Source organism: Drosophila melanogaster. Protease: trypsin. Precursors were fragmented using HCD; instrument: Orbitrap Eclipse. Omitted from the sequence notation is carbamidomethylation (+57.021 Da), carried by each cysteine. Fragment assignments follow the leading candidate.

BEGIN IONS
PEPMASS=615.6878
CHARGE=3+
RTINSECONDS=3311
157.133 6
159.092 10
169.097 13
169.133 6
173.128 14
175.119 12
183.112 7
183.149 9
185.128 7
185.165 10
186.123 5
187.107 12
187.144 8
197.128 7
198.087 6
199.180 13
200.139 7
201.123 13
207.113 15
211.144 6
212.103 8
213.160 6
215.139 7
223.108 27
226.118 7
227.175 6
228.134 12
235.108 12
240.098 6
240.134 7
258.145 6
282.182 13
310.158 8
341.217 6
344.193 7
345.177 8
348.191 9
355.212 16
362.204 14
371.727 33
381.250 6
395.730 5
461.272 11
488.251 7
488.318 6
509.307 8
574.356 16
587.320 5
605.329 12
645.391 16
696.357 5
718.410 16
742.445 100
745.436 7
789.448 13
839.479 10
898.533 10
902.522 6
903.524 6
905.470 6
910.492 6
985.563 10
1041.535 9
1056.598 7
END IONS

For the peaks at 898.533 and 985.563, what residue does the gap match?
gap=87.030; residue=serine (S); residue mass=87.032

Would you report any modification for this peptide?
No.

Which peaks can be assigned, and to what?
362.20 y3; 461.27 y4; 574.36 y5; 645.39 y6; 742.45 y7; 371.73 y7 2+; 898.53 y9; 985.56 y10; 1056.60 y11; 235.11 b2; 348.19 b3; 605.33 b6; 718.41 b7; 789.45 b8; 344.19 y3-H2O; 345.18 y3-NH3; 587.32 b6-H2O; 207.11 a2; 157.13 internal-AL-CO; 169.10 internal-PA; 169.13 internal-VP-CO; 185.13 internal-AL; 185.17 internal-LV-CO; 187.11 internal-VS; 197.13 internal-VP; 200.14 internal-VQ-CO; 213.16 internal-LV; 228.13 internal-VQ; 240.13 internal-VSA-H2O; 258.15 internal-VSA; 282.18 internal-PAL; 341.22 internal-LVQ; 381.25 internal-VPAL; 509.31 internal-PALVQ

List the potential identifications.
YALVSAIAASGVPALVQSK - secure

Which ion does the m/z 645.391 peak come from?
m/z 645.391 corresponds to y6, i.e. the last 6 residues (ALVQSK), charge 1+.

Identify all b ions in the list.
b2, b3, b6, b7 and b8.

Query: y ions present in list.
y3, y4, y5, y6, y7, y9, y10 and y11.

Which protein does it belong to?
Large ribosomal subunit protein uL4 (RpL4, P09180), residues 125 to 143 (not unique: other genes encoding it, 1).